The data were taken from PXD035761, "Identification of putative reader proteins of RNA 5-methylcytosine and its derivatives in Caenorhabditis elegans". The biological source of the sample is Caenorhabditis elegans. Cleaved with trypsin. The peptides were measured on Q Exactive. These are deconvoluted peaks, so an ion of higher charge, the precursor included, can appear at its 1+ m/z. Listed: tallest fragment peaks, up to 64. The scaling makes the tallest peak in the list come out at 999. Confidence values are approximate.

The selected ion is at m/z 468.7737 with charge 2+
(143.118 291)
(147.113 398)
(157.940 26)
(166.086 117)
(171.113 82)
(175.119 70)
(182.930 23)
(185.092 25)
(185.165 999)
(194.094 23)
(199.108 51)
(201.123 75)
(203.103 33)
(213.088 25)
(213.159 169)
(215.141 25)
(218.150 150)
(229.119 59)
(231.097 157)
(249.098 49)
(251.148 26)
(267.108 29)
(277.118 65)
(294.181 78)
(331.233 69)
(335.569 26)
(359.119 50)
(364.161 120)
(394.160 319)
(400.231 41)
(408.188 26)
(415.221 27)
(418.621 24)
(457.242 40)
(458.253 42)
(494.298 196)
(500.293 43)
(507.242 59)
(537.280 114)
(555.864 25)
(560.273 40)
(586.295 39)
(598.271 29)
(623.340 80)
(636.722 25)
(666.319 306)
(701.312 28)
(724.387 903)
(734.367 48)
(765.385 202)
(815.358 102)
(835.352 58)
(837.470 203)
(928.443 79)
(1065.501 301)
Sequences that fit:
1. VLTEYLAK [0.99]
Mods: none
Elemental formula: C44H73N9O13
Monoisotopic mass: 935.5328 Da
Matched intensity: 58%
Bonds covered: 7 of 7
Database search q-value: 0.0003
Precursor neutral mass: 935.533 Da
Order taken from the database: none
Fragment matches:
147.113 y(1)
185.165 a(2)
201.123 y(2)-NH3
203.103 int. TE-CO
213.088 int. TE-H2O
213.159 b(2)
215.141 int. LT
218.150 y(2)
231.097 int. TE
331.233 y(3)
394.160 int. TEY
494.298 y(4)
507.242 int. LTEY
623.340 y(5)
724.387 y(6)
837.470 y(7)